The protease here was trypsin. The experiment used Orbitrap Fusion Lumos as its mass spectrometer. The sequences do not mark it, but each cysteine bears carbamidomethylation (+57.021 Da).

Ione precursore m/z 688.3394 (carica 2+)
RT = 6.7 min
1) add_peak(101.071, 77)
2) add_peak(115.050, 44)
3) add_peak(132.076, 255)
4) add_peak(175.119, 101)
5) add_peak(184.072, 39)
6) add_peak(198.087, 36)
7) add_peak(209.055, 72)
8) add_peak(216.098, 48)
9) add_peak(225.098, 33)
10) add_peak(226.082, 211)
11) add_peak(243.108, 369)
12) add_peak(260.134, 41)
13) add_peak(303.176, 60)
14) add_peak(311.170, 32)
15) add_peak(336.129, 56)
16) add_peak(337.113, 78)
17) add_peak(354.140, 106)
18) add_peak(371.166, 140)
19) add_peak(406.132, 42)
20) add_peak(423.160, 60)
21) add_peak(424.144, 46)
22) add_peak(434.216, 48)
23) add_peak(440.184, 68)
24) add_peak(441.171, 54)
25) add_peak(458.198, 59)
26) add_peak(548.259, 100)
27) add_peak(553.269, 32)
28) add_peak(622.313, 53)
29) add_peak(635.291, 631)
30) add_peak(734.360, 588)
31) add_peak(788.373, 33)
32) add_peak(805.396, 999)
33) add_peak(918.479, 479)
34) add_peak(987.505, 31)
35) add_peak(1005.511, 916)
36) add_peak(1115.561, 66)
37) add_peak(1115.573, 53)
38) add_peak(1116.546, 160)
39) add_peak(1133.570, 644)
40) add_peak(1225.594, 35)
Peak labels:
mz,ion
175.119,y1
303.176,y3
434.216,y4
548.259,y5
635.291,y6
734.360,y7
805.396,y8
918.479,y9
1005.511,y10
1133.570,y11
243.108,b2
371.166,b3
458.198,b4
788.373,y8-NH3
987.505,y10-H2O
1115.561,y11-H2O
1116.546,y11-NH3
622.313,y12-H2O++
225.098,b2-H2O
226.082,b2-NH3
354.140,b3-NH3
440.184,b4-H2O
441.171,b4-NH3
553.269,b5-H2O
198.087,internal QS-H2O
216.098,internal QS
101.071,Q immonium
Top candidate: NQQSLAVSNMGAR, 99%
Formula: C54H94N20O20S
Calculated mass: 1374.6674 Da
Error: -2.3 ppm
Backbone bonds with an ion: 10 of 12
Neutral mass: 1374.664 Da